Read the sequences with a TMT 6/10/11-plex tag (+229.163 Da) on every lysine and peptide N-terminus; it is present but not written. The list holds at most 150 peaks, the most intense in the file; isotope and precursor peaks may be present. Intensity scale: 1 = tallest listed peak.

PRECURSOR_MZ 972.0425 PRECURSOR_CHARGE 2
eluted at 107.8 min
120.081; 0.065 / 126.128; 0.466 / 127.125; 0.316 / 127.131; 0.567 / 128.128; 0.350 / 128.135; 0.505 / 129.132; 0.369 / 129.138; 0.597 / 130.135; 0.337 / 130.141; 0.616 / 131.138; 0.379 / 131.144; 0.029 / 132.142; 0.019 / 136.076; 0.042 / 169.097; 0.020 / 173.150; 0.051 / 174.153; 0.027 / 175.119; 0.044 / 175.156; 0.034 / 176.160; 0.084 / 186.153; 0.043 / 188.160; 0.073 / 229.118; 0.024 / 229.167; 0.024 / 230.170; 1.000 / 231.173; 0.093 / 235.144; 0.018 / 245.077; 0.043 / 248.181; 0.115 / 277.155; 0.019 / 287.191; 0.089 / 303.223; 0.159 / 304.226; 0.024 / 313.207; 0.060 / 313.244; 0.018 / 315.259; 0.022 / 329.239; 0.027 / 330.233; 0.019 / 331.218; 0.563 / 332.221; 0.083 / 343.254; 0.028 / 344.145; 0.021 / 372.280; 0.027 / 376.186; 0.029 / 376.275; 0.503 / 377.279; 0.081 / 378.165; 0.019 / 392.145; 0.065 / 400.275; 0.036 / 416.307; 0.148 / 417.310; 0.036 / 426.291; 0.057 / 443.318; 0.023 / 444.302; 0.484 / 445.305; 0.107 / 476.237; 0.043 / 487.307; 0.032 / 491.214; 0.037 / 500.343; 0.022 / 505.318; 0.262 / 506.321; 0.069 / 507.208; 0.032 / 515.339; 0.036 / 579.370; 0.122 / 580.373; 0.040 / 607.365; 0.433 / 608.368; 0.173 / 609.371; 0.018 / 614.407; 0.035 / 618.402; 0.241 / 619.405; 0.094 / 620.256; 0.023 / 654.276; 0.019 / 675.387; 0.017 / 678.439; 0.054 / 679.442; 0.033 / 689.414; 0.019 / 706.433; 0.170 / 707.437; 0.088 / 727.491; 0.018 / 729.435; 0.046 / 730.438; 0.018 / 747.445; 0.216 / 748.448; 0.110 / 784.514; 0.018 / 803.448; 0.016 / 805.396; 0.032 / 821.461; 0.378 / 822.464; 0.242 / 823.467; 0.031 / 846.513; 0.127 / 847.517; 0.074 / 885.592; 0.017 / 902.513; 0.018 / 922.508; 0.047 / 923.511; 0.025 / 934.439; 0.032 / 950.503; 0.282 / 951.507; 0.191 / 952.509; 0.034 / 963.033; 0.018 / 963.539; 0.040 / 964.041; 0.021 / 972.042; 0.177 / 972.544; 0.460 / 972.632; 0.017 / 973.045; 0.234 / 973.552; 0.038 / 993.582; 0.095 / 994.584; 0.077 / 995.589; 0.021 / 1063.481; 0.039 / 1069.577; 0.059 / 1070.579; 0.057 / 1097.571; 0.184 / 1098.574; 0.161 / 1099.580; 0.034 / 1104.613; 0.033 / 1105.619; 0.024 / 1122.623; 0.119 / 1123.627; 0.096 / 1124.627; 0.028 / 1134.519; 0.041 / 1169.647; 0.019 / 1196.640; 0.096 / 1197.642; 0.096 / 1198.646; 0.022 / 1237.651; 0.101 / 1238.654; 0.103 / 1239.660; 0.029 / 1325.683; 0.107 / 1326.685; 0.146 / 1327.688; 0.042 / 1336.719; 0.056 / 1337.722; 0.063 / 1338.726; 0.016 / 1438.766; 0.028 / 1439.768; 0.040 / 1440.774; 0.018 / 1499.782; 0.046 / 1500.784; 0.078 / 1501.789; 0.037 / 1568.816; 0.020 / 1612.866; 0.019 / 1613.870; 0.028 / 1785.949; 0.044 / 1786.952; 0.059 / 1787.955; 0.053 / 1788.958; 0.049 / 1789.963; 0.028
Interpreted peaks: 376.275 = y1 +K, 505.318 = y2 +E, 618.402 = y3 +I, 747.445 = y4 +E, 846.513 = y5 +V, 993.582 = y6 +F, 1122.623 = y7 +E, 1237.651 = y8 +D, 1336.719 = y9 +V, 1499.782 = y10 +Y, 1612.866 = y11 +I, 331.218 = b1 +T, 444.302 = b2 +I, 607.365 = b3 +Y, 706.433 = b4 +V, 821.461 = b5 +D, 950.503 = b6 +E, 1097.571 = b7 +F, 1196.640 = b8 +V, 1325.683 = b9 +E, 1438.766 = b10 +I, 487.307 = y2-H2O, 729.435 = y4-H2O, 1104.613 = y7-H2O, 426.291 = b2-H2O, 803.448 = b5-H2O, 303.223 = a1, 416.307 = a2, 579.370 = a3, 678.439 = a4, 922.508 = a6, 1069.577 = a7, 963.033 = p-H2O++, 972.042 = p++, 229.118 = internal-VE, 245.077 = internal-DE, 277.155 = internal-IY, 344.145 = internal-VDE, 376.186 = internal-EFV, 378.165 = internal-YVD, 392.145 = internal-DEF, 491.214 = internal-VDEF, 507.208 = internal-YVDE, 120.081 = immonium F, 136.076 = immonium Y, 230.170 = intact tag, 126.128 = reporter ion, 127.125 = reporter ion, 127.131 = reporter ion, 128.128 = reporter ion, 128.135 = reporter ion, 129.132 = reporter ion, 129.138 = reporter ion, 130.135 = reporter ion, 130.141 = reporter ion, 131.138 = reporter ion, 131.144 = reporter ion, 132.142 = reporter ion 13C, 231.173 = intact tag 13C, 304.226 = a1 13C, 332.221 = b1 13C, 377.279 = y1 13C, 417.310 = a2 13C, 445.305 = b2 13C, 506.321 = y2 13C, 580.373 = a3 13C, 608.368 = b3 13C, 609.371 = b3 13C2, 619.405 = y3 13C, 679.442 = a4 13C, 707.437 = b4 13C, 730.438 = y4-H2O 13C, 748.448 = y4 13C, 822.464 = b5 13C, 823.467 = b5 13C2, 847.517 = y5 13C, 923.511 = a6 13C, 951.507 = b6 13C, 952.509 = b6 13C2, 963.539 = p-H2O++ 13C, 964.041 = p-H2O++ 13C2, 994.584 = y6 13C, 995.589 = y6 13C2, 1070.579 = a7 13C, 1098.574 = b7 13C, 1099.580 = b7 13C2, 1105.619 = y7-H2O 13C, 1123.627 = y7 13C, 1124.627 = y7 13C2, 1197.642 = b8 13C, 1198.646 = b8 13C2, 1238.654 = y8 13C, 1239.660 = y8 13C2, 1326.685 = b9 13C, 1327.688 = b9 13C2, 1337.722 = y9 13C, 1338.726 = y9 13C2, 1439.768 = b10 13C, 1440.774 = b10 13C2, 1500.784 = y10 13C, 1501.789 = y10 13C2, 1613.870 = y11 13C
Top candidate: TIYVDEFVEIEK (99%)
Mods: only the fixed ones | Molecular formula: C85[13C]8H145N15[15N]2O27 | Calculated monoisotopic mass: 1942.0705 Da | Mass error: -0.0 ppm | Matched intensity: 86% | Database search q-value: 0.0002 | Source protein: SAXO downstream of blistered (Sdb, A1Z9M5) | Observed mass: 1942.070 Da | Order not shown by the fragments: none

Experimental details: The sample material stems from Drosophila melanogaster. Recorded for this sample: run type: fraction series; strain: w1118; material: thorax (skeletal muscle), male; mixed conditions: age 1 week and 8 weeks; fraction: 14. The peptides result from digestion with trypsin. Precursors were fragmented using HCD; instrument: Orbitrap Fusion.